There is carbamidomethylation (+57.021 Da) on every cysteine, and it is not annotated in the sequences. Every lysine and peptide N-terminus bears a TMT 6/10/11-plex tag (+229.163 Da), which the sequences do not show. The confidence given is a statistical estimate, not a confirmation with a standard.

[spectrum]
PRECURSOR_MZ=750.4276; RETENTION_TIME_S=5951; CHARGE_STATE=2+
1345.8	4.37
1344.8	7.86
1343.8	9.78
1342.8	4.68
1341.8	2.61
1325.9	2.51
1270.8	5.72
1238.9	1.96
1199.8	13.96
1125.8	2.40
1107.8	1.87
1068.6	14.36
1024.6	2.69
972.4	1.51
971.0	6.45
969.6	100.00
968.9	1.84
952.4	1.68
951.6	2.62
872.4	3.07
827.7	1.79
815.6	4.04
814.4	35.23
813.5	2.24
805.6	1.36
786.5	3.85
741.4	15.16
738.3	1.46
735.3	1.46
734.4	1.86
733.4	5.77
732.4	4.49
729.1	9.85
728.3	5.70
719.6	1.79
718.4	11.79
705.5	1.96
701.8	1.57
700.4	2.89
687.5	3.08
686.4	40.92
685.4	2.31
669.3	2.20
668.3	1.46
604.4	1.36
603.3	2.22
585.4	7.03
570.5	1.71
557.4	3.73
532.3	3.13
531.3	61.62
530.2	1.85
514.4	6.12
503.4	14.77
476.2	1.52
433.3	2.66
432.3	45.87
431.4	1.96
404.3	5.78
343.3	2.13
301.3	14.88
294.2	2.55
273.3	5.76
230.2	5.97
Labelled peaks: y4 (476.2); y6 +PL (686.4); y8 +GE (872.4); y9 +P (969.6); y10 +V (1068.6); y11 +M (1199.8); b1 +A (301.3); b2 +M (432.3); b3 +V (531.3); b5 +PG (685.4); b6 +E (814.4); b8 +PL (1024.6); b9 +T (1125.8); b11 +IS (1325.9); y9-18 (951.6); a1 (273.3); a2 (404.3); a3 (503.4); a6 (786.5); precursor-18^2 (741.4); b2 M+1 (433.3); b3 M+1 (532.3); y6 M+1 (687.5); y9-18 M+1 (952.4)
Call: AMVPGEPLTISR [very high]
Mods: only the fixed ones; Elemental formula: C63[13C]4H115N16[15N]O19S; Calculated monoisotopic mass: 1498.8380 Da; Error: +1.7 ppm; Cleavages seen: 9 of 11; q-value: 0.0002; From protein: MYND-type domain-containing protein (PAPYR_369, A0ABQ8UVK3); Organism: Paratrimastix pyriformis; Order taken from the database: P7-L8, I10-S11

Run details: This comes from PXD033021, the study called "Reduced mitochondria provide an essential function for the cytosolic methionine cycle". Sample: Paratrimastix pyriformis. The proteins had been digested by trypsin. Acquired on Orbitrap Fusion with CID. Fragment tolerance: 0.5 m/z.